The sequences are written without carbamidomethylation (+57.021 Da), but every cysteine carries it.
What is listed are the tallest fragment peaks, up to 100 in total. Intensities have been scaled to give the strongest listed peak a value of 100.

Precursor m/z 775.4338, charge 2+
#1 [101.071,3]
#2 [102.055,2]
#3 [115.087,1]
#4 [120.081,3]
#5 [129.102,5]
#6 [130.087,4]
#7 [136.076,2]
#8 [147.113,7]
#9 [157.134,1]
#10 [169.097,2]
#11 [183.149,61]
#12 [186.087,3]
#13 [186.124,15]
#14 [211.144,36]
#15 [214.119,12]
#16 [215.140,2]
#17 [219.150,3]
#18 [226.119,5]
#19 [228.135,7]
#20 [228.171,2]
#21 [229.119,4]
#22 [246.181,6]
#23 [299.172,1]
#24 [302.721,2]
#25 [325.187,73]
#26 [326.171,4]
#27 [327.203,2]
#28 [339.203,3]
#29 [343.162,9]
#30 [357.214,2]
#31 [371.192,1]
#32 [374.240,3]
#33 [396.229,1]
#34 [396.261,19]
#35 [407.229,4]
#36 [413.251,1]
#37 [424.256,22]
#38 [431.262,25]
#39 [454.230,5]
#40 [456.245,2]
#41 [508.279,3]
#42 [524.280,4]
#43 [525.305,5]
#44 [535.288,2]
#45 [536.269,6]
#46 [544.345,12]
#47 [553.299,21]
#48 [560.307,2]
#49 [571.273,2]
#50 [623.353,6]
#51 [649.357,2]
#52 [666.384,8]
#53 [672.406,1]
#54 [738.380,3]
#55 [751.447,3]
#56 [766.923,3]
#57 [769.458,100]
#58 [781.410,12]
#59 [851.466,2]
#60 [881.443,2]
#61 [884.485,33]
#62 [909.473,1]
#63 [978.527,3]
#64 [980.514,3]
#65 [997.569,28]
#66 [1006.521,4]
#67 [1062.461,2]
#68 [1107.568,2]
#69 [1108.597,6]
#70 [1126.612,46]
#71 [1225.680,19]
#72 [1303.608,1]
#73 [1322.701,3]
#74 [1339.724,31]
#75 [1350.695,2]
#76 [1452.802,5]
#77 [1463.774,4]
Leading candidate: PLNVEIDPQIGQVK
Confidence in the match: 99%
Chemical formula: C69H116N18O22; Matched intensity: 94%; Bond coverage: 13 of 13; Residues the ladder does not order: none
Peak identities: 769.458: y7; 325.187: b3; 183.149: a2; 1126.612: y10; 211.144: b2; 884.485: y8; 1339.724: y12; 997.569: y9; 431.262: y4; 424.256: b4; 553.299: b5; 396.261: a4; 1225.680: y11; 186.124: NV-28 internal; 544.345: y5; 214.119: NV internal; 781.410: b7; 343.162: NVE internal; 666.384: b6; 228.135: LN internal; 147.113: y1; 1108.597: y10-18; 623.353: PQIGQV internal; 246.181: y2; 536.269: b5-17; 226.119: PQ internal; 454.230: IDPQ internal; 1452.802: y13; 129.102: y1-18; 525.305: a5; 1006.521: b9; 524.280: PQIGQ internal; 130.087: y1-17; 229.119: VE internal; 326.171: IDP internal; 407.229: b4-17; 766.923: parent-17^2+; 101.071: immonium Q; 1322.701: y12-17; 339.203: PQI internal; 978.527: a9; 186.087: GQ internal; 374.240: y3; 456.245: LNVE internal; 327.203: LNV internal; 649.357: b6-17; 535.288: b5-18; 357.214: y3-17; 102.055: immonium E; 228.171: y2-18; 672.406: y6; 299.172: QIG internal; 413.251: y4-18

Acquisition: Sample: Homo sapiens. Recorded for this sample: material: saliva; clinical group: healthy; fraction: 5. Fragment ions were generated by HCD.